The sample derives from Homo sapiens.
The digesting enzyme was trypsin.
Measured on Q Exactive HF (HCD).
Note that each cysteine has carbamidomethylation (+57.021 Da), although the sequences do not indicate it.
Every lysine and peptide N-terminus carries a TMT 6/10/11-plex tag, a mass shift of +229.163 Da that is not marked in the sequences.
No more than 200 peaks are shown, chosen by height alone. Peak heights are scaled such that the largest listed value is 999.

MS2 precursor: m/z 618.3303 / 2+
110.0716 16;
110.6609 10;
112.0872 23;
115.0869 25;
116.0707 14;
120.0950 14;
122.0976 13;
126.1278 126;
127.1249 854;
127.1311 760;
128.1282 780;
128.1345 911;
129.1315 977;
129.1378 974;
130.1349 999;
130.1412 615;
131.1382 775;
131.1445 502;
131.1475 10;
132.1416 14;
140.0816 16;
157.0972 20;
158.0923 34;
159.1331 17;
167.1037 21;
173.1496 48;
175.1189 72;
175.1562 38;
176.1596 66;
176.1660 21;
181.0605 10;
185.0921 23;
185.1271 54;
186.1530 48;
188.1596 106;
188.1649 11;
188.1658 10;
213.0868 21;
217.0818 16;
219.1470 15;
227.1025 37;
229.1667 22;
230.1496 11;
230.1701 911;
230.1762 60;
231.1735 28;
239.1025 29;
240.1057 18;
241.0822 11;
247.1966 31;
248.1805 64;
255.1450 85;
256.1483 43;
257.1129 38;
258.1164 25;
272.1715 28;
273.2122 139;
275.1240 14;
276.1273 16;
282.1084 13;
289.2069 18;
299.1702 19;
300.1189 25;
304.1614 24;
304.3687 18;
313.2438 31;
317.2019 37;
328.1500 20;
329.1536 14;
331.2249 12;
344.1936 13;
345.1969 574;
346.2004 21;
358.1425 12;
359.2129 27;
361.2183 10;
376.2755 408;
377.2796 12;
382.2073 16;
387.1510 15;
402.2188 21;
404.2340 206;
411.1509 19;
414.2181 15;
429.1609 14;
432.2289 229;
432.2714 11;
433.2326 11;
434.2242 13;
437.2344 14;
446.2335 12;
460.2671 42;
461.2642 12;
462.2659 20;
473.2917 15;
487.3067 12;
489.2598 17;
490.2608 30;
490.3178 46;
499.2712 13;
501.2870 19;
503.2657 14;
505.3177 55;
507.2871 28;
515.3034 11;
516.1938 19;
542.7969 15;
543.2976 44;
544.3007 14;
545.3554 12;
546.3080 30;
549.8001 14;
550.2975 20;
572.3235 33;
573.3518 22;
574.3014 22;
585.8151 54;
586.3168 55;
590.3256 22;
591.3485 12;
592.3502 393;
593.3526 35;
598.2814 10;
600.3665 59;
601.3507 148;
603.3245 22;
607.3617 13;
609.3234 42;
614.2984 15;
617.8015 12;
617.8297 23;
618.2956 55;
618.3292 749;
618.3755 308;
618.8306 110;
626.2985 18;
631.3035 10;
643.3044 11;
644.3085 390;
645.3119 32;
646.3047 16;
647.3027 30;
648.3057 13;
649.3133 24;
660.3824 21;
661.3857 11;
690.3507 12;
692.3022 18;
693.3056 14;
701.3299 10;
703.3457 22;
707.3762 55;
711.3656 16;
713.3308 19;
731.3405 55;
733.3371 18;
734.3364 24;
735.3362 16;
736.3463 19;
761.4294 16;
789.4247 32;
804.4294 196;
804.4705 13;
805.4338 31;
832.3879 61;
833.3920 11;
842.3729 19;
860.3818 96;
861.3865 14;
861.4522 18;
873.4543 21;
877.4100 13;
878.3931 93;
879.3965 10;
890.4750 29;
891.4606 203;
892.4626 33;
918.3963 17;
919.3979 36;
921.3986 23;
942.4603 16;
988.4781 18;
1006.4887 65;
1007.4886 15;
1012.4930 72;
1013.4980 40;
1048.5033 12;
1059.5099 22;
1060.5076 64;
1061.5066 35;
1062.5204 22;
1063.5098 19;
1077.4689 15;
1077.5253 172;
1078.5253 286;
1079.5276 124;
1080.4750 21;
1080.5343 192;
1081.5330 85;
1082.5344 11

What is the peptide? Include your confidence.
  DSPDSEK (confidence 0.99)

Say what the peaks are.
tag reporter 126.1278, tag reporter 127.1249, tag reporter 127.1311, tag reporter 128.1282, tag reporter 128.1345, tag reporter 129.1315, tag reporter 129.1378, tag reporter 130.1349, tag reporter 130.1412, tag reporter 131.1382, tag reporter 131.1445, tag reporter 131.1475, tag reporter 13C 132.1416, internal-SP-CO 157.0972, internal-SP 185.0921, internal-PD 213.0868, internal-SE 217.0818, cleaved tag 230.1701, cleaved tag 13C 231.1735, internal-SPD-H2O 282.1084, internal-SPD 300.1189, a_1 317.2019, b_1 345.1969, b_1 13C 346.2004, y_1 376.2755, y_1 13C 377.2796, internal-SPDS 387.1510, a_2 404.2340, b_2-H2O 414.2181, internal-PDSE 429.1609, b_2 432.2289, b_2 13C 433.2326, y_6²⁺ 446.2335, y_2-H2O 487.3067, a_3 501.2870, y_2 505.3177, y_3 592.3502, y_3 13C 593.3526, precursor-H2O²⁺ 609.3234, precursor²⁺ 618.3292, precursor²⁺ 13C 618.8306, b_4-H2O 626.2985, b_4 644.3085, b_4 13C 645.3119, y_4-NH3 690.3507, a_5 703.3457, y_4 707.3762, b_5-H2O 713.3308, b_5 731.3405, y_5 804.4294, y_5 13C 805.4338, a_6 832.3879, a_6 13C 833.3920, b_6-H2O 842.3729, b_6 860.3818, b_6 13C 861.3865, y_6-H2O 873.4543, y_6 891.4606, y_6 13C 892.4626

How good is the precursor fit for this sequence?
The calculated m/z is 618.3296, so the error is +1.1 ppm.

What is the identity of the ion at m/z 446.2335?
Identity of m/z 446.2335: y_6²⁺ - the last 6 residues (SPDSEK), charge 2+.

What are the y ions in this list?
y1, y2, y3, y4, y5 and y6.